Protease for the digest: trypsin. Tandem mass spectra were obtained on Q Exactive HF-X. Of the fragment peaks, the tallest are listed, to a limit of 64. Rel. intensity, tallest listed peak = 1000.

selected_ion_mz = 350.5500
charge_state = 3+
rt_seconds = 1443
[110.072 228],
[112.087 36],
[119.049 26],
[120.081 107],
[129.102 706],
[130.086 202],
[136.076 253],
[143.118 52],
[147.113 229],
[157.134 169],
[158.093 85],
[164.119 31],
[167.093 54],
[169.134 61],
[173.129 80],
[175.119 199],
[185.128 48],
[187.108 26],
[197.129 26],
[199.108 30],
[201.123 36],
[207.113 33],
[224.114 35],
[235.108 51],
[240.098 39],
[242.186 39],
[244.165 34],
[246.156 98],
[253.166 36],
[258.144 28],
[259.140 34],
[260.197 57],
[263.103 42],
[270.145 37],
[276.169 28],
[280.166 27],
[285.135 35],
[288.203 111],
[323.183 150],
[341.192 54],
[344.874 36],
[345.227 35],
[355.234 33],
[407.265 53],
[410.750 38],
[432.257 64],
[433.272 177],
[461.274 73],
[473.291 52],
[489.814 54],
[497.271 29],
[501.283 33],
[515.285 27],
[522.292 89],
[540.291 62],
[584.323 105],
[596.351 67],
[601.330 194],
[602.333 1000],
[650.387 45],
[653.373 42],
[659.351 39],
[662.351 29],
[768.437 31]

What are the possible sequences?
KTGLKDFLK
Probability: 0.99

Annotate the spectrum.
120.081 is imm F, 129.102 is y1-H2O+, 130.086 is y1-NH3+, 147.113 is y1+, 242.186 is y2-H2O+, 260.197 is y2+, 270.145 is b3-NH3+, 344.874 is parent-NH3+++, 407.265 is y3+, 410.750 is y7++, 461.274 is y8++, 522.292 is y4+, 650.387 is y5+